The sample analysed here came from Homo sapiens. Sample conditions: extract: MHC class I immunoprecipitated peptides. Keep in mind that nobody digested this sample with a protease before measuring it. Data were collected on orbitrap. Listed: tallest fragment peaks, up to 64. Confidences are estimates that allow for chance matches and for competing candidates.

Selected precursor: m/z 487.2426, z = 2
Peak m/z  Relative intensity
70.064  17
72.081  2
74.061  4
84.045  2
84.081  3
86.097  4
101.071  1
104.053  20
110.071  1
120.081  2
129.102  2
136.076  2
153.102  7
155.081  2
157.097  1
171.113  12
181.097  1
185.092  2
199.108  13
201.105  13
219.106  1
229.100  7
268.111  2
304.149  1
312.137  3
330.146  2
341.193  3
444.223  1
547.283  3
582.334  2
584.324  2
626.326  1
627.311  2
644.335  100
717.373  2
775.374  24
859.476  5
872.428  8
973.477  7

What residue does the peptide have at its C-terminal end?
T, that is, threonine.

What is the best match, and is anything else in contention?
TPMPSRPST
Est. probability: 99%

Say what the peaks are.
304.149 [y(3)], 547.283 [y(5)], 644.335 [y(6)], 775.374 [y(7)], 872.428 [y(8)], 199.108 [b(2)], 330.146 [b(3)], 626.326 [y(6)-H2O], 627.311 [y(6)-NH3], 181.097 [b(2)-H2O], 312.137 [b(3)-H2O], 74.061 [a(1)], 171.113 [a(2)], 973.477 [p], 157.097 [int PS-CO], 185.092 [int PS], 201.105 [int PM-CO], 229.100 [int PM], 341.193 [int PSR], 70.064 [immonium P], 104.053 [immonium M]

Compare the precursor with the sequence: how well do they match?
Theoretical m/z 487.2422; mass error +0.8 ppm.

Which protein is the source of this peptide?
Microtubule-associated protein 4 (MAP4, P27816), residues 892 to 900.

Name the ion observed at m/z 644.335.
The peak at m/z 644.335 comes from y(6), that is, the last 6 residues (PSRPST), charge 1+.

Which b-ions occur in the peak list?
b2 and b3.